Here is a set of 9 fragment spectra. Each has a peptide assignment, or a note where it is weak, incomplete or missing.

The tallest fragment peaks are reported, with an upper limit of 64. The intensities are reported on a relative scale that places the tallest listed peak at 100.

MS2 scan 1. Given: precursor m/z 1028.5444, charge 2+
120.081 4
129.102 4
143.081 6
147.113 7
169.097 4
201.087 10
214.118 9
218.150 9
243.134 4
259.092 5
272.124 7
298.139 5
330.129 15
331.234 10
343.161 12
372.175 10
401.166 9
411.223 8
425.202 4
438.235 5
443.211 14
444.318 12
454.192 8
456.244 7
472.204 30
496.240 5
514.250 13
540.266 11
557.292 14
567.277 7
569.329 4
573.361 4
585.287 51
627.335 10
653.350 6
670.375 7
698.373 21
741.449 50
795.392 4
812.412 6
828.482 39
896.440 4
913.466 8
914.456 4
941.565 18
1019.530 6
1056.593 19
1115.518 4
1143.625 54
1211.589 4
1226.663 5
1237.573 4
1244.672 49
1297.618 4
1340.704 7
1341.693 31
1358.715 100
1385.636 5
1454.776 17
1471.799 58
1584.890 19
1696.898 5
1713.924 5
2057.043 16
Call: AAAEELLNTSDLSPAELLAK
Assignment confidence: 99%
Fragment matches: 147.113 -> y1, 218.150 -> y2, 331.234 -> y3, 444.318 -> y4, 573.361 -> y5, 741.449 -> y7, 828.482 -> y8, 941.565 -> y9, 1056.593 -> y10, 1143.625 -> y11, 1244.672 -> y12, 1358.715 -> y13, 1471.799 -> y14, 1584.890 -> y15, 1713.924 -> y16, 143.081 -> b2, 214.118 -> b3, 343.161 -> b4, 472.204 -> b5, 585.287 -> b6, 698.373 -> b7, 812.412 -> b8, 913.466 -> b9, 1115.518 -> b11, 129.102 -> y1-H2O, 1226.663 -> y12-H2O, 1340.704 -> y13-H2O, 1341.693 -> y13-NH3, 1454.776 -> y14-NH3, 1696.898 -> y16-NH3, 454.192 -> b5-H2O, 567.277 -> b6-H2O, 795.392 -> b8-NH3, 896.440 -> b9-NH3, 1211.589 -> b12-NH3, 1297.618 -> b13-H2O, 557.292 -> a6, 670.375 -> a7, 1019.530 -> precursor-H2O^2, 169.097 -> PA internal, 201.087 -> AE internal, 243.134 -> EL internal, 259.092 -> EE internal, 272.124 -> AAE internal, 298.139 -> PAE internal, 330.129 -> AEE internal, 372.175 -> EEL internal, 401.166 -> AAEE internal, 411.223 -> PAEL internal, 443.211 -> AEEL internal

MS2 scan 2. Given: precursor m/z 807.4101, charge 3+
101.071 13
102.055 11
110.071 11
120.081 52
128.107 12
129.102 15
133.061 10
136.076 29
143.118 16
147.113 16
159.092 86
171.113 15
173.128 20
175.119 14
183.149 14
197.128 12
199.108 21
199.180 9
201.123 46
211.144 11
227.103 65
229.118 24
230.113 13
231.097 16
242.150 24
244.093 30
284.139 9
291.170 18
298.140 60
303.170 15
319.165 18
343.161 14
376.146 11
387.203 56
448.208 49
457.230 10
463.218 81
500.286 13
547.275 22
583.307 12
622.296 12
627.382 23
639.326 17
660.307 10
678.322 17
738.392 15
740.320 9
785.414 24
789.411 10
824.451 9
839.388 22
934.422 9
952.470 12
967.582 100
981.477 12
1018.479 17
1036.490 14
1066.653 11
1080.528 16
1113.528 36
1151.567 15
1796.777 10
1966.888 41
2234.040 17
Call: DLIDISPTLTEAAGAIVDDSFTR
Assignment confidence: 90%
Fragment matches: 175.119 -> y1, 740.320 -> y6, 839.388 -> y7, 952.470 -> y8, 1080.528 -> y10, 1151.567 -> y11, 229.118 -> b2, 457.230 -> b4, 201.123 -> a2, 102.055 -> imm. E, 120.081 -> imm. F

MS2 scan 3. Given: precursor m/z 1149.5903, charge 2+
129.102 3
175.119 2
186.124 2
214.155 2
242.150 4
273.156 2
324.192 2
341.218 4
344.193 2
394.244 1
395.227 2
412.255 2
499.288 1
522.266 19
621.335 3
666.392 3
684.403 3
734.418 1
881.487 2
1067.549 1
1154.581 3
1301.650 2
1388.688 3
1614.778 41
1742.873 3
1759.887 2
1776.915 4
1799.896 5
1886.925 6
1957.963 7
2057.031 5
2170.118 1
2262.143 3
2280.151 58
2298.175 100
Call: QLVASGKPESFSGEFLVPSYR
Assignment confidence: 99%
Fragment matches: 175.119 -> y1, 522.266 -> y4, 621.335 -> y5, 734.418 -> y6, 881.487 -> y7, 1067.549 -> y9, 1154.581 -> y10, 1301.650 -> y11, 1388.688 -> y12, 1614.778 -> y14, 1742.873 -> y15, 1799.896 -> y16, 1886.925 -> y17, 1957.963 -> y18, 2057.031 -> y19, 2170.118 -> y20, 242.150 -> b2, 341.218 -> b3, 412.255 -> b4, 499.288 -> b5, 684.403 -> b7, 1776.915 -> b17, 324.192 -> b3-NH3, 394.244 -> b4-H2O, 395.227 -> b4-NH3, 666.392 -> b7-H2O, 1759.887 -> b17-NH3, 214.155 -> a2, 2298.175 -> precursor, 186.124 -> GK internal, 273.156 -> SGK internal, 344.193 -> ASGK internal

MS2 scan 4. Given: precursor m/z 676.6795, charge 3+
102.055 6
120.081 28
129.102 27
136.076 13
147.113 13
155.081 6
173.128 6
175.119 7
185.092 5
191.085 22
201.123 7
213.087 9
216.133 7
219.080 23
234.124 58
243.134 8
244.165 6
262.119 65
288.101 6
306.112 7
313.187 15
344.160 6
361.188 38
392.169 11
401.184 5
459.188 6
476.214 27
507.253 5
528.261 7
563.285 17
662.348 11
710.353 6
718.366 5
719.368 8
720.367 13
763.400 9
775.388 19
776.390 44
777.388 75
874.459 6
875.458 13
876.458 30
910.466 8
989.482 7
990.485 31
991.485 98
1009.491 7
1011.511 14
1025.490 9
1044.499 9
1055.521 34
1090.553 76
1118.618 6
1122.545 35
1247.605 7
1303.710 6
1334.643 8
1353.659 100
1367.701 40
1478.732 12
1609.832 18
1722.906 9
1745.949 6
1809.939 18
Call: M[Oxidation]ASILEPSKPTFFPAM[Oxidation]TK
Assignment confidence: 90%
Fragment matches: 147.113 -> y1, 563.285 -> y5, 710.353 -> y6, 1055.521 -> y9, 528.261 -> y9^2, 1367.701 -> y12, 1609.832 -> y14, 1722.906 -> y15, 1809.939 -> y16, 219.080 -> b2, 306.112 -> b3, 129.102 -> y1-H2O, 1303.710 -> y12-CH4SO, 1478.732 -> y13-H2O, 1745.949 -> y16-CH4SO, 155.081 -> b2-CH4SO, 288.101 -> b3-H2O, 401.184 -> b4-H2O, 191.085 -> a2, 313.187 -> PSK internal, 102.055 -> imm. E, 120.081 -> imm. F

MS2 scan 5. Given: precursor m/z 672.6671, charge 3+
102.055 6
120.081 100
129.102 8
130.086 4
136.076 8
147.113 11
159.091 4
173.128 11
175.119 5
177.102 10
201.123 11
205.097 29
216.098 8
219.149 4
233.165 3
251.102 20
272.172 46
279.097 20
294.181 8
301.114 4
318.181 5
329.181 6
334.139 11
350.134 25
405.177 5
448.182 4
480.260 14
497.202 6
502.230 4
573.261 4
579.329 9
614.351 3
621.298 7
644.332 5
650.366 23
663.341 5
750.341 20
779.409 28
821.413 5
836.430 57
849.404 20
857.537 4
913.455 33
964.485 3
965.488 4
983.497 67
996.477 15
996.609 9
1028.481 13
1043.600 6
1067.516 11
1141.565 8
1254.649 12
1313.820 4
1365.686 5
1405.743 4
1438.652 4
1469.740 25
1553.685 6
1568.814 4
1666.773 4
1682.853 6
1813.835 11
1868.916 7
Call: FGENVSQLLDPNHASM[Oxidation]LK
Assignment confidence: 99%
Fragment matches: 147.113 -> y1, 913.455 -> y8, 1028.481 -> y9, 1141.565 -> y10, 1254.649 -> y11, 1469.740 -> y13, 1568.814 -> y14, 1682.853 -> y15, 1868.916 -> y17, 205.097 -> b2, 334.139 -> b3, 448.182 -> b4, 129.102 -> y1-H2O, 130.086 -> y1-NH3, 964.485 -> y9-CH4SO, 1365.686 -> y12-NH3, 1405.743 -> y13-CH4SO, 177.102 -> a2, 301.114 -> GEN internal, 329.181 -> SQL internal, 102.055 -> imm. E, 120.081 -> imm. F

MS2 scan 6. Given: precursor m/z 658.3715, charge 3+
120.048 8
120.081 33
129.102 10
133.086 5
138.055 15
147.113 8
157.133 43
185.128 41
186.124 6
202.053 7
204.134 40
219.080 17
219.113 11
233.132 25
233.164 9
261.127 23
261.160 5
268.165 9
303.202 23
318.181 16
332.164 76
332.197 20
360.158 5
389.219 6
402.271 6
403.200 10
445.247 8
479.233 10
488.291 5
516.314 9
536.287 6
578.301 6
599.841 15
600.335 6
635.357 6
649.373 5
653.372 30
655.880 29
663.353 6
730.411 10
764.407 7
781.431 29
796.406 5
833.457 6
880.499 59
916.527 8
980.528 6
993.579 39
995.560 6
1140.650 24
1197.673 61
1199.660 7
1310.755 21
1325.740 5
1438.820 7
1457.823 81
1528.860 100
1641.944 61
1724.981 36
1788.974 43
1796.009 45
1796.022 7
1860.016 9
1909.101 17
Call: LAM[Oxidation]LAFLGFIVQHNVVGK
Assignment confidence: 99%
Fragment matches: 147.113 -> y1, 204.134 -> y2, 303.202 -> y3, 402.271 -> y4, 516.314 -> y5, 653.372 -> y6, 781.431 -> y7, 880.499 -> y8, 993.579 -> y9, 1140.650 -> y10, 1197.673 -> y11, 1310.755 -> y12, 655.880 -> y12^2, 1528.860 -> y14, 1641.944 -> y15, 1788.974 -> y16, 1860.016 -> y17, 185.128 -> b2, 332.164 -> b3, 445.247 -> b4, 663.353 -> b6, 833.457 -> b8, 980.528 -> b9, 129.102 -> y1-H2O, 186.124 -> y2-H2O, 764.407 -> y7-NH3, 1724.981 -> y16-CH4SO, 1796.022 -> y17-CH4SO, 268.165 -> b3-CH4SO, 916.527 -> b9-CH4SO, 157.133 -> a2, 635.357 -> a6, 219.080 -> AM[Oxidation] internal, 219.113 -> AF internal, 233.132 -> M[Oxidation]L-CO internal, 233.164 -> FL-CO internal, 261.127 -> M[Oxidation]L internal, 261.160 -> FL internal, 318.181 -> FLG internal, 332.197 -> LAF internal, 389.219 -> AFLG internal, 403.200 -> AM[Oxidation]LA internal, 479.233 -> M[Oxidation]LAF internal, 120.081 -> imm. F

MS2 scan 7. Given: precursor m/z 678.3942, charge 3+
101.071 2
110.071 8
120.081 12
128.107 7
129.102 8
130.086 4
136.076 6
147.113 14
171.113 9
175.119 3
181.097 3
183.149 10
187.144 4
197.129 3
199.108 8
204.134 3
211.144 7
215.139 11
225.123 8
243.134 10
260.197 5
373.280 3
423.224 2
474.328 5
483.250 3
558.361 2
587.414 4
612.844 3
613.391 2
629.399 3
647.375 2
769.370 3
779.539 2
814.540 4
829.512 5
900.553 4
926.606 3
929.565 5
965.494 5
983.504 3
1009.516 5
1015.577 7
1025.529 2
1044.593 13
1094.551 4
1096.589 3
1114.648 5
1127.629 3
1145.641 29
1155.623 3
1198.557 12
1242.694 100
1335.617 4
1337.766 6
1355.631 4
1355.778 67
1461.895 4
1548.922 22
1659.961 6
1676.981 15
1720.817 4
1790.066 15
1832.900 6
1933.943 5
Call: TVISRSSISLNAAVIFIGGK
Assignment confidence: 55%
Fragment matches: 147.113 -> y1, 204.134 -> y2, 1044.593 -> b10, 1659.961 -> b16, 129.102 -> y1-H2O, 130.086 -> y1-NH3, 120.081 -> imm. F

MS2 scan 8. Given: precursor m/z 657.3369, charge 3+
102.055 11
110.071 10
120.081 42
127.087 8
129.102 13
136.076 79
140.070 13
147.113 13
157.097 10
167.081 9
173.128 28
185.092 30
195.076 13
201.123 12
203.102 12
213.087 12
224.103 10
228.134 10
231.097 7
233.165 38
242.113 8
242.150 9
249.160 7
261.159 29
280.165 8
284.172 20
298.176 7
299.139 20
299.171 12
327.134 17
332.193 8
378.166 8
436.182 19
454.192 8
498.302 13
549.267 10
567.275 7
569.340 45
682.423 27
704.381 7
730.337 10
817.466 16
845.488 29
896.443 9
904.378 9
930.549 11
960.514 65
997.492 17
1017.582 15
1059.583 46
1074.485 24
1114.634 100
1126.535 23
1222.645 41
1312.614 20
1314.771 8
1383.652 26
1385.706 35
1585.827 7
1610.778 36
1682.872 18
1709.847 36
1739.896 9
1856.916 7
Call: ETGPSLYYVDYIATLHK
Assignment confidence: 99%
Fragment matches: 147.113 -> y1, 284.172 -> y2, 498.302 -> y4, 569.340 -> y5, 682.423 -> y6, 845.488 -> y7, 960.514 -> y8, 1059.583 -> y9, 1222.645 -> y10, 1385.706 -> y11, 1585.827 -> y13, 1682.872 -> y14, 1739.896 -> y15, 231.097 -> b2, 129.102 -> y1-H2O, 213.087 -> b2-H2O, 454.192 -> b5-H2O, 567.275 -> b6-H2O, 730.337 -> b7-H2O, 1383.652 -> b12-H2O, 102.055 -> a1, 203.102 -> a2, 157.097 -> PS-CO internal, 167.081 -> PS-H2O internal, 173.128 -> SL-CO internal, 185.092 -> PS internal, 201.123 -> SL internal, 224.103 -> GPS-H2O internal, 242.113 -> GPS internal, 280.165 -> PSL-H2O internal, 298.176 -> PSL internal, 299.139 -> YY-CO internal, 327.134 -> YY internal, 378.166 -> YVD internal, 110.071 -> imm. H, 136.076 -> imm. Y

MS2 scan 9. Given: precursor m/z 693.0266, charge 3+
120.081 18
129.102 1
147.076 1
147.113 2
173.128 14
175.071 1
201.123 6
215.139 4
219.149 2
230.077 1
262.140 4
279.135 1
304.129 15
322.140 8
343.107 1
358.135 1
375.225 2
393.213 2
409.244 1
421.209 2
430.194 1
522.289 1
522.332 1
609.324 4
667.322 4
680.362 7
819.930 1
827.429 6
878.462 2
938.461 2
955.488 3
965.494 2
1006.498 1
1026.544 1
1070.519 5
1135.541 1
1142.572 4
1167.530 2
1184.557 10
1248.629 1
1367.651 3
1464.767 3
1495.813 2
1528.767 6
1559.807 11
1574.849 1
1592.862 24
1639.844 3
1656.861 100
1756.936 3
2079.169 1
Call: SSFVPPTLIEQADEM[Oxidation]IRK
Assignment confidence: 90%
Fragment matches: 147.113 -> y1, 1006.498 -> y8, 1135.541 -> y9, 1248.629 -> y10, 1559.807 -> y13, 1656.861 -> y14, 878.462 -> y15^2, 175.071 -> b2, 322.140 -> b3, 421.209 -> b4, 129.102 -> y1-H2O, 1495.813 -> y13-CH4SO, 1592.862 -> y14-CH4SO, 1639.844 -> y14-NH3, 819.930 -> y14-H2O^2, 304.129 -> b3-H2O, 147.076 -> a2, 393.213 -> a4, 215.139 -> TL internal, 409.244 -> PPTL internal, 522.332 -> PPTLI internal, 120.081 -> imm. F

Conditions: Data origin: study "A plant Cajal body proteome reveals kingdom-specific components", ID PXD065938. The analysed material came from Nicotiana benthamiana. The protease here was trypsin. Multiply charged fragments may be listed at their singly charged m/z, since the data were charge-deconvoluted.